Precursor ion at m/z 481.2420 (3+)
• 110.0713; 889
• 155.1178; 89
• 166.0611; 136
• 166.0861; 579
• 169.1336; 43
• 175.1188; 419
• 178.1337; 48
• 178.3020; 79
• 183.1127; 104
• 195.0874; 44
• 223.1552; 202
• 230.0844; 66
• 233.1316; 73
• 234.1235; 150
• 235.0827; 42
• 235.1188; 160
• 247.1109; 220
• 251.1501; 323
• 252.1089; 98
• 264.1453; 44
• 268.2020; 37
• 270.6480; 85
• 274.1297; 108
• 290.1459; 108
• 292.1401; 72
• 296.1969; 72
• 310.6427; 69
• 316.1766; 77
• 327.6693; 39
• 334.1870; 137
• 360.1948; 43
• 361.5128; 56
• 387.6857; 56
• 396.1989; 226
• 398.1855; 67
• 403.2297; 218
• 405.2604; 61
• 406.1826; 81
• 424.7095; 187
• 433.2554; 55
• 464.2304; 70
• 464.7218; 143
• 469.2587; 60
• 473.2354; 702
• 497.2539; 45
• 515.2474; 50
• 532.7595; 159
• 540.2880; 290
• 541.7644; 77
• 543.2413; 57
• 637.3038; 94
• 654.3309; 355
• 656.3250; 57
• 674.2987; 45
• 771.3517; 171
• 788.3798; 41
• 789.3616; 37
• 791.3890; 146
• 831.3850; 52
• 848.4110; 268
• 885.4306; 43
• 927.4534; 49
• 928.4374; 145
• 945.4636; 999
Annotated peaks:
m/z 175.1188: y1 +R
m/z 290.1459: y2 +D
m/z 403.2297: y3 +L
m/z 540.2880: y4 +H
m/z 270.6480: y4++
m/z 654.3309: y5 +N
m/z 327.6693: y5++
m/z 791.3890: y6 +H
m/z 396.1989: y6++
m/z 848.4110: y7 +G
m/z 424.7095: y7++
m/z 945.4636: y8 +P
m/z 473.2354: y8++
m/z 541.7644: y9++ +H
m/z 361.5128: y9+++
m/z 247.1109: b2 +VM(+15.99)
m/z 360.1948: b3 +L
m/z 497.2539: b4 +H
m/z 788.3798: b7 +PGH
m/z 637.3038: y5-NH3
m/z 387.6857: y6-NH3++
m/z 831.3850: y7-NH3
m/z 927.4534: y8-H2O
m/z 928.4374: y8-NH3
m/z 464.2304: y8-H2O++
m/z 464.7218: y8-NH3++
m/z 532.7595: y9-H2O++
m/z 183.1127: b2-CH4SO
m/z 296.1969: b3-CH4SO
m/z 433.2554: b4-CH4SO
m/z 469.2587: a4
m/z 195.0874: int. GH
m/z 223.1552: int. LH-CO
m/z 235.1188: int. HP
m/z 251.1501: int. LH
m/z 252.1089: int. HN
m/z 292.1401: int. HPG
m/z 398.1855: int. M(+15.99)LH
m/z 406.1826: int. PGHN
m/z 543.2413: int. PGHNH
m/z 656.3250: int. PGHNHL
m/z 110.0713: H immonium
Putative peptide: VM(+15.99)LHPGHNHLDR
Match probability: 99%
Formula: C61H96N22O17S | Theoretical neutral mass: 1440.7045 Da | Explained intensity: 78% | Backbone bonds with an ion: 10 of 11 | Precursor neutral mass: 1440.704 Da

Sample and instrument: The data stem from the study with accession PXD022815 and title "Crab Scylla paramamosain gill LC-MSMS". Organism: Scylla paramamosain. Label-free proteomics of mud crab gills to study responses to low (5 ppt) and high (33 ppt) salinity compared with 25 ppt control, after 6 hours and 10 days of exposure. Three individuals per group were sampled. Protease: trypsin. The spectra come from Orbitrap Fusion Lumos, and fragmentation was by HCD.